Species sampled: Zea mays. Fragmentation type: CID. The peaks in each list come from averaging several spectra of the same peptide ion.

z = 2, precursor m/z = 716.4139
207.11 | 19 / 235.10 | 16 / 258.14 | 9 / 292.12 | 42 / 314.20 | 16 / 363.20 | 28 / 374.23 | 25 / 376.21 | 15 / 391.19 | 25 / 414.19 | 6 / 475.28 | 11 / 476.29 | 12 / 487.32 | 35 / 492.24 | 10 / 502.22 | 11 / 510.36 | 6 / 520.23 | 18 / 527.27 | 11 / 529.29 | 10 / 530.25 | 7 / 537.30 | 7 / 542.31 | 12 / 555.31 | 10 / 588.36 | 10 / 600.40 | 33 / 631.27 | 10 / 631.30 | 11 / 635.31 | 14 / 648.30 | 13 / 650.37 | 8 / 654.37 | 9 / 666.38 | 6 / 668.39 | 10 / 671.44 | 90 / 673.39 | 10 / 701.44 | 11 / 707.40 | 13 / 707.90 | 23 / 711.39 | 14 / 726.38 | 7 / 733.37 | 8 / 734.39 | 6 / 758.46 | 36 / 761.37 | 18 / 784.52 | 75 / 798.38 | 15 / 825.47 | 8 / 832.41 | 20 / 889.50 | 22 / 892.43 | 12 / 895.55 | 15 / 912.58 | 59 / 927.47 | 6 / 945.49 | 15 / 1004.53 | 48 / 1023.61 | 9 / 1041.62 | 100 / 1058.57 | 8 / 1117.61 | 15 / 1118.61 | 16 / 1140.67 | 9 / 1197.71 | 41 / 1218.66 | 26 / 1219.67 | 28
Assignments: a2 at 207.11 | b2 at 235.10 | y2-NH3 at 258.14 | b3 at 292.12 | a4 at 363.20 | y3 at 374.23 | b4 at 391.19 | internal-GVEQ at 414.19 | y4 at 487.32 | a5 at 492.24 | b5-H2O at 502.22 | b5 at 520.23 | y5 at 600.40 | b6-NH3 at 631.27 | b6 at 648.30 | y6 at 671.44 | prec-H2O++ at 707.40 | prec-NH3++ at 707.90 | a7 at 733.37 | a7 13C at 734.39 | b7 at 761.37 | y7 at 784.52 | b8 at 832.41 | y8-NH3 at 895.55 | y8 at 912.58 | b9-H2O at 927.47 | b9 at 945.49 | y9-H2O at 1023.61 | y9 at 1041.62 | b10 at 1058.57 | y10 at 1140.67 | y11 at 1197.71
Suggested sequence: SFGVEQLALLVQK (confidence 0.99)
Elemental formula: C66H110N16O19
Calculated mass: 1430.8133 Da
Cleavages seen: 9 of 12
Order not shown by the fragments: S1-F2, V11-K13